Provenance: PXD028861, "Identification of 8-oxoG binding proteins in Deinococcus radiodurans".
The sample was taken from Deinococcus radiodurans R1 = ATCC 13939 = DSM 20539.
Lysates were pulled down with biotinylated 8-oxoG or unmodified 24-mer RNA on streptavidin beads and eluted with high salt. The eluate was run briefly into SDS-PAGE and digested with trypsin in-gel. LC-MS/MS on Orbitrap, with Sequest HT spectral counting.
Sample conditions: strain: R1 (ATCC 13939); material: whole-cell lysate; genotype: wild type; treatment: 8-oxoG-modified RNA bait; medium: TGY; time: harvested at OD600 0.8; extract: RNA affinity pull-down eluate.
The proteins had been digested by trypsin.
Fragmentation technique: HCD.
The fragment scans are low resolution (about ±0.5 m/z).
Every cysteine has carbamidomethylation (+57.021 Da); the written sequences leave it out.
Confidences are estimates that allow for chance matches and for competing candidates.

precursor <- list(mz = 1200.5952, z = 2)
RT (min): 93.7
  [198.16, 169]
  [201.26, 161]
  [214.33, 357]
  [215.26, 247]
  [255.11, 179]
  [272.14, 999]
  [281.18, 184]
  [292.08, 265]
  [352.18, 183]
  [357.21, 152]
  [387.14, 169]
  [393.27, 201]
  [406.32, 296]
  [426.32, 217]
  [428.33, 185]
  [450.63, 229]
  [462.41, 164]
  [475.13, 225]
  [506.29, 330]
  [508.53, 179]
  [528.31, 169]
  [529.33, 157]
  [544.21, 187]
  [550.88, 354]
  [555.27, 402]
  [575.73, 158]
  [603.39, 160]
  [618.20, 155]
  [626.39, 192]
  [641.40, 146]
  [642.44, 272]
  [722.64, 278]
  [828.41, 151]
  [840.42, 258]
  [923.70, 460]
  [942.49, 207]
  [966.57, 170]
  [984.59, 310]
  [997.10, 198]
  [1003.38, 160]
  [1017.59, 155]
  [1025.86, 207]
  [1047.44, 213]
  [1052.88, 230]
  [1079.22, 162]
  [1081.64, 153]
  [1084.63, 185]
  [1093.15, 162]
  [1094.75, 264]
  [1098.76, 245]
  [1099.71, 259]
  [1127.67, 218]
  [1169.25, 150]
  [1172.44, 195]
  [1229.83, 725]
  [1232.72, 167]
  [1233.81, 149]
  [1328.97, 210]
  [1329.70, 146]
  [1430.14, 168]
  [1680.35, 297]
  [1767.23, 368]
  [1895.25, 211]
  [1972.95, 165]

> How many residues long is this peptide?
Residues: 21.

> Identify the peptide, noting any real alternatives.
YTQLQSSYTVMNLSIVNGEPR (confidence 99%)

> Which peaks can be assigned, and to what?
y2 = 272.14; y9 = 984.59; y10 = 1098.76; y11 = 1229.83; y12 = 1328.97; y15++ = 840.42; y16 = 1767.23; y17 = 1895.25; b3 = 393.27; b4 = 506.29; y5-NH3 = 555.27; y9-H2O = 966.57; y10-NH3 = 1081.64

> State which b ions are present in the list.
b3 and b4.

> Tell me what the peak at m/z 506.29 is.
Peak at m/z 506.29, assigned b4: the first 4 residues (YTQL), charge 1+.